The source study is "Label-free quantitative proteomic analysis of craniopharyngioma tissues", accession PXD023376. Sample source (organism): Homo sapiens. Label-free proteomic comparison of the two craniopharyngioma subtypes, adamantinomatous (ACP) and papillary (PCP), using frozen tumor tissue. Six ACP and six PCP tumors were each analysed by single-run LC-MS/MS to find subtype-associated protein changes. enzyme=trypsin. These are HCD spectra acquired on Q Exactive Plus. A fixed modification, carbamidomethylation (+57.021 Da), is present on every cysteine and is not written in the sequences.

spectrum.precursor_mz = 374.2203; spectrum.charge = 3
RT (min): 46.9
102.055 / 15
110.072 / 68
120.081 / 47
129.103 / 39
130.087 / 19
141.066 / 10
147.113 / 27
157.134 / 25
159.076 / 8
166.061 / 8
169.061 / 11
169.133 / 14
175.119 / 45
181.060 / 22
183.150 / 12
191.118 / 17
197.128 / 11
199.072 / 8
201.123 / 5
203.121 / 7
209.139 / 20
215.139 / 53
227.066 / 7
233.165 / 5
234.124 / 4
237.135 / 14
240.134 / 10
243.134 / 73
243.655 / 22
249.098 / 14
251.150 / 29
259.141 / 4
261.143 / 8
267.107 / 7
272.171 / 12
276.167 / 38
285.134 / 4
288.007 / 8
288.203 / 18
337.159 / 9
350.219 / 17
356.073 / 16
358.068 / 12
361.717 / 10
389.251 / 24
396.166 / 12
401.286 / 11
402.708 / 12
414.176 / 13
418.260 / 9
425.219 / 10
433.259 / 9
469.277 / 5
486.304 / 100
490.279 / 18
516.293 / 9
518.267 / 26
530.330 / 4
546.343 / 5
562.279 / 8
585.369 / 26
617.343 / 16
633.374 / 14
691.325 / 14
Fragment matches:
a(1)	102.055
imm H	110.072
a(2)	159.076
b(2)-18	169.061
y(1)	175.119
y(4)(2+)	243.655
y(2)-17	259.141
y(2)	276.167
int. VLH	350.219
y(6)(2+)	361.717
y(3)	389.251
y(7)(2+)	418.260
y(4)-17	469.277
y(4)	486.304
b(5)-18	518.267
y(5)	585.369
b(6)-18	617.343
What it could be:
  EGVLHVPITR | 99%
PTMs: none | Elemental formula: C50H85N15O14 | Monoisotopic mass: 1119.6400 Da | Mass error: -0.9 ppm | Explained intensity: 38% | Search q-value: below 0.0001 | Observed mass: 1119.639 Da